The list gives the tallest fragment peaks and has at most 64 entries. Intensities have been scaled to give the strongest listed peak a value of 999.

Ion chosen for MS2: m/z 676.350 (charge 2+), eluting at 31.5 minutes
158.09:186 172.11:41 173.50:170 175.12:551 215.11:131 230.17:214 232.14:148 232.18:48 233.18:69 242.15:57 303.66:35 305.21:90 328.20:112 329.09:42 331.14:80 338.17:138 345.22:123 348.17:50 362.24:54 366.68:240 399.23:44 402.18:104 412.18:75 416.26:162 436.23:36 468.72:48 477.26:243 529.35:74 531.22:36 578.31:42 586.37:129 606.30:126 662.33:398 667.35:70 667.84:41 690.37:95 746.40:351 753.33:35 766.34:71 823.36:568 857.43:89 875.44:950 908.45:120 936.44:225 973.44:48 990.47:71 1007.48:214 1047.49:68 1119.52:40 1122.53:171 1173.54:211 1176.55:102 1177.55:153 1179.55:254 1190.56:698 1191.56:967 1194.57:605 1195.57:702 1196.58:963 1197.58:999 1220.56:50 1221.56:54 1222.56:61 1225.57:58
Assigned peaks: y1 +R 175.12, y2 +G 232.14, y3 +L 345.22, y4 +A 416.26, y5 +L 529.35, y6 +G 586.37, y7 +C[+57.0215] 746.40, y8 +E 875.44, y9 +D 990.47, b1 +[+304.2071]-G 362.24, b2 +D 477.26, b3 +E 606.30, b4 +C[+57.0215] 766.34, b5 +G 823.36, b6 +L 936.44, b7 +A 1007.48, y1-NH3 158.09, y2-NH3 215.11, y3-NH3 328.20, y4-NH3 399.23, y8-H2O 857.43, y9-NH3 973.44, a3 578.31, a6 908.45, prec-H2O^2 667.35, prec-NH3^2 667.84, internal GLA 242.15, internal C[+57.0215]GL 331.14, internal C[+57.0215]GLA 402.18, tag ion 305.21
Hits:
#1 [+304.2071]-GDEC[+57.0215]GLALGR: almost certain, 99%
Modified residues: a TMTpro tag on the N-terminus and carbamidomethylation on C4 | Formula: C49[13C]7H95N15[15N]2O19S | Explained intensity: 40% | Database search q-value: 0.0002 | Protein match: Delta-1-pyrroline-5-carboxylate synthase (Aldh18a1, A0A8I6AAN3) | Location: 85-94 | Neutral mass: 1350.685 Da

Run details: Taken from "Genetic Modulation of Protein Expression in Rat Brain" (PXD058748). Taxon: Rattus norvegicus. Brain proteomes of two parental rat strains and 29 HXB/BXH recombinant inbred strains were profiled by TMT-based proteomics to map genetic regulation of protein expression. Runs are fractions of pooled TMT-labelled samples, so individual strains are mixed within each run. Conditions of this sample: material: whole brain. Digest: trypsin. The peptide ions were fragmented by HCD; the mass spectrometer was Orbitrap Fusion.